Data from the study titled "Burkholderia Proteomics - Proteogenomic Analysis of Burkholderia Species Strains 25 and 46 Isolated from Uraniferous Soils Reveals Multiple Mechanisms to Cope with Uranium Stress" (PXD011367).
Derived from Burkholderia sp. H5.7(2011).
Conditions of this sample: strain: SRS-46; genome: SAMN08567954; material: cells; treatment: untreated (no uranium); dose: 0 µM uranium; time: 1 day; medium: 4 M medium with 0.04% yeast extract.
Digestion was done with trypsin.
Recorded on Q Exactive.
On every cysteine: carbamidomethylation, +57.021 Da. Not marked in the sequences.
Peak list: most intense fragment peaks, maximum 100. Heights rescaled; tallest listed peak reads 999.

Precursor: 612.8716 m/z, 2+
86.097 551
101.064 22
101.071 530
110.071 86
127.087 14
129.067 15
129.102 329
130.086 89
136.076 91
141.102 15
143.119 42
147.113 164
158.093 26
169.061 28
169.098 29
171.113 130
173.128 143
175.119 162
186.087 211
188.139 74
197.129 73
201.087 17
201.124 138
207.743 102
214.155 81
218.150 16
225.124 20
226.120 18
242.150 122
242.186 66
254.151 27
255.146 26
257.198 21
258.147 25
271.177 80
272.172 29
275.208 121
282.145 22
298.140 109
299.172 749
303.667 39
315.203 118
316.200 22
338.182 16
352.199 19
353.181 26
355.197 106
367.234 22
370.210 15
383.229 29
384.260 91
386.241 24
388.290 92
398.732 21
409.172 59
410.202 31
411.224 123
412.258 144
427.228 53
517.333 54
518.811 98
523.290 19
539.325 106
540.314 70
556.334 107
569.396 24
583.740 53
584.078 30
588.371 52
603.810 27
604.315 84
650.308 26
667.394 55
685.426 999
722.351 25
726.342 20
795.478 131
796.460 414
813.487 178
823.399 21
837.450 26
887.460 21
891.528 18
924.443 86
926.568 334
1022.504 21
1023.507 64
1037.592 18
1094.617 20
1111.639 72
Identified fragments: 147.113 y(1) +K, 275.208 y(2) +K, 388.290 y(3) +L, 517.333 y(4) +E, 588.371 y(5) +A, 685.426 y(6) +P, 813.487 y(7) +Q, 926.568 y(8) +I, 1111.639 y(10) +GQ, 556.334 y(10)^2, 171.113 b(2) +LG, 299.172 b(3) +Q, 412.258 b(4) +I, 540.314 b(5) +Q, 837.450 b(8) +PAE, 129.102 y(1)-H2O, 130.086 y(1)-NH3, 257.198 y(2)-H2O, 795.478 y(7)-H2O, 796.460 y(7)-NH3, 398.732 y(7)-NH3^2, 1037.592 y(9)-NH3, 518.811 y(9)-H2O^2, 1094.617 y(10)-NH3, 282.145 b(3)-NH3, 523.290 b(5)-NH3, 143.119 a(2), 271.177 a(3), 384.260 a(4), 141.102 internal PA-CO, 158.093 internal GQ-CO, 169.098 internal PA, 186.087 internal GQ, 201.087 internal AE, 214.155 internal QI-CO, 226.120 internal QP, 242.150 internal QI, 242.186 internal LK, 298.140 internal PAE, 370.210 internal QIQ, 411.224 internal PAEL, 427.228 internal GQIQ, 86.097 Imm-L/I, 101.071 Imm-Q
Call: LGQIQPAELKK
Match confidence: 99%
PTMs: none
Formula: C55H97N15O16
Error: +4.0 ppm
Backbone bonds with an ion: 10 of 10
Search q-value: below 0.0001
Observed mass: 1223.729 Da